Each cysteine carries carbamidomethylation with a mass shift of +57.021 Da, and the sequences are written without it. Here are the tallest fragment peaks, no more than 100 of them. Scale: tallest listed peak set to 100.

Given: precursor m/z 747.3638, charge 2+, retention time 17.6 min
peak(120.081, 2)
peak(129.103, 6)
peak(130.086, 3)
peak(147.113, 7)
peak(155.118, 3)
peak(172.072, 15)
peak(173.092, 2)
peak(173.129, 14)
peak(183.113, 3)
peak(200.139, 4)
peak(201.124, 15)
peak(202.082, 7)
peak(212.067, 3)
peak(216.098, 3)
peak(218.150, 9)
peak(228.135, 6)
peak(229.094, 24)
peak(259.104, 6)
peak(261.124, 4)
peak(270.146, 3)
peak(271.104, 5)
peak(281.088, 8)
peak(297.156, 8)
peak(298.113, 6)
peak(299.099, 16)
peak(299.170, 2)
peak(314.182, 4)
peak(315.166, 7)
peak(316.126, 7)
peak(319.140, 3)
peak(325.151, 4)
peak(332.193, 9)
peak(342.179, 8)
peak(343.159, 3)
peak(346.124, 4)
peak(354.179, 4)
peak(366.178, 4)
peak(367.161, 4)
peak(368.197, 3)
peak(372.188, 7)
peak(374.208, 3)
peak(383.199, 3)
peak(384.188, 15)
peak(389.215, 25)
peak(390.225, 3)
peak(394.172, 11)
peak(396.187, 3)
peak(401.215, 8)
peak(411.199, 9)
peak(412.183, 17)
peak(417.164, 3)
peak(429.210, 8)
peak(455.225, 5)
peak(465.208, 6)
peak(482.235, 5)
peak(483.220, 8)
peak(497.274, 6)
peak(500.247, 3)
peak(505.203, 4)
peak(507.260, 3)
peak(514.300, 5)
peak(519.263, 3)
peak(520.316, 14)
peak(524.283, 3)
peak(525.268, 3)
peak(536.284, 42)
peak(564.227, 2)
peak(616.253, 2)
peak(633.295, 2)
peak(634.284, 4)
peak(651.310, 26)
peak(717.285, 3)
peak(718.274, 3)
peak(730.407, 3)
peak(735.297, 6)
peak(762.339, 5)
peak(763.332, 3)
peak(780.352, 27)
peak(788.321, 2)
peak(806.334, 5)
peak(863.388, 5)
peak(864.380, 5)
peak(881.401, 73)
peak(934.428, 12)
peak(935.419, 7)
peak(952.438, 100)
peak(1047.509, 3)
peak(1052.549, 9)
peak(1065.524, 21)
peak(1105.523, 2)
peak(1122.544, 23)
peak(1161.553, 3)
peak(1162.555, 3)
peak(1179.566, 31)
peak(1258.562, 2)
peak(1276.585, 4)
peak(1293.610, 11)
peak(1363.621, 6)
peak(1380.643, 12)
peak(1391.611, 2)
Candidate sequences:
1) ISNGGLATEDFGNAK [99%]
Modified residues: none
Chemical formula: C63H100N18O24
Cleavages seen: 14 of 14
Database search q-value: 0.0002
Protein match: Maltoporin (lamB, Q56652)
Species: Vibrio cholerae
Measured neutral mass: 1492.713 Da
Stretches of unproven order: none
Fragment matches:
147.113 → y1
218.150 → y2
332.193 → y3
389.215 → y4
536.284 → y5
651.310 → y6
780.352 → y7
881.401 → y8
952.438 → y9
1065.524 → y10
1122.544 → y11
1179.566 → y12
1293.610 → y13
1380.643 → y14
201.124 → b2
315.166 → b3
372.188 → b4
429.210 → b5
1105.523 → b11
1276.585 → b13
129.103 → y1-18
130.086 → y1-17
200.139 → y2-18
314.182 → y3-18
633.295 → y6-18
634.284 → y6-17
762.339 → y7-18
763.332 → y7-17
863.388 → y8-18
864.380 → y8-17
934.428 → y9-18
935.419 → y9-17
1047.509 → y10-18
1161.553 → y12-18
1363.621 → y14-17
183.113 → b2-18
297.156 → b3-18
354.179 → b4-18
411.199 → b5-18
412.183 → b5-17
524.283 → b6-18
525.268 → b6-17
1258.562 → b13-18
173.129 → a2
401.215 → a5
172.072 → internal NG
173.092 → internal AT
202.082 → internal SN
228.135 → internal GGL
229.094 → internal NGG
259.104 → internal SNG
299.170 → internal GGLA
316.126 → internal SNGG
319.140 → internal FGN
342.179 → internal NGGL
346.124 → internal TED
417.164 → internal ATED
120.081 → imm(F)
1162.555 → y12-18 M+1

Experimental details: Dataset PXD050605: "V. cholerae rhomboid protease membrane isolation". Sample from Vibrio cholerae O1 biovar El Tor str. N16961. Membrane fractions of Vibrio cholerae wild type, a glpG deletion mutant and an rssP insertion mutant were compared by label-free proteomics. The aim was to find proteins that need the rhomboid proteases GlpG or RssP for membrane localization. Sample conditions: strain: N16961; material: membrane fraction; fraction: gel band 10. Peptides were generated by digestion with trypsin. Instrument used: Orbitrap Fusion Lumos.